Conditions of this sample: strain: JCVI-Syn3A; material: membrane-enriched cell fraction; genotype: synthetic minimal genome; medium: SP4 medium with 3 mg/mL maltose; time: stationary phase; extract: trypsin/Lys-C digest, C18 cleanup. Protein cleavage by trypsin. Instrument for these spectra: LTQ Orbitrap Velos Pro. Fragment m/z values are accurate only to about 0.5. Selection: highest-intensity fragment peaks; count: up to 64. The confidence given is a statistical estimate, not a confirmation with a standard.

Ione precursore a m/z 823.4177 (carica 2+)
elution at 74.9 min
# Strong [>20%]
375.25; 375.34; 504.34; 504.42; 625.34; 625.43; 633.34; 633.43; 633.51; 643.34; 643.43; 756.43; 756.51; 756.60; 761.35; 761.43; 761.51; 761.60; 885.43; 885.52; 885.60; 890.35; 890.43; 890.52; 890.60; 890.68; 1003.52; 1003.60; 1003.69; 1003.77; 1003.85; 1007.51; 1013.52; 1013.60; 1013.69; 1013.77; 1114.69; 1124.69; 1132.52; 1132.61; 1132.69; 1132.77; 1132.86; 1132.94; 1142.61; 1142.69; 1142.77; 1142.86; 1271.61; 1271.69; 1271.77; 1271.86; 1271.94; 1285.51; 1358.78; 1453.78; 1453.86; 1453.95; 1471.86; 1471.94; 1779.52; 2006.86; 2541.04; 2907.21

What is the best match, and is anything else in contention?
SLEALELEQEESIR
Confidence in the match: secure, 99%

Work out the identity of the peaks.
  890.52 y7
  1003.69 y8
  1132.69 y9
  761.51 y6
  1271.86 b11
  756.51 b7
  633.43 y5
  625.43 b6-H2O
  1453.86 b13-H2O
  1013.60 b9
  1142.77 b10
  375.25 y3
  1471.86 b13
  885.52 b8
  643.43 b6
  1358.78 b12
  504.34 y4
  1114.69 y9-H2O or a10
  1124.69 b10-H2O

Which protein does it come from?
Tetracycline resistance protein (tetM, A0A0B5CT62, Mycoplasmoides gallisepticum), residues 58 to 71.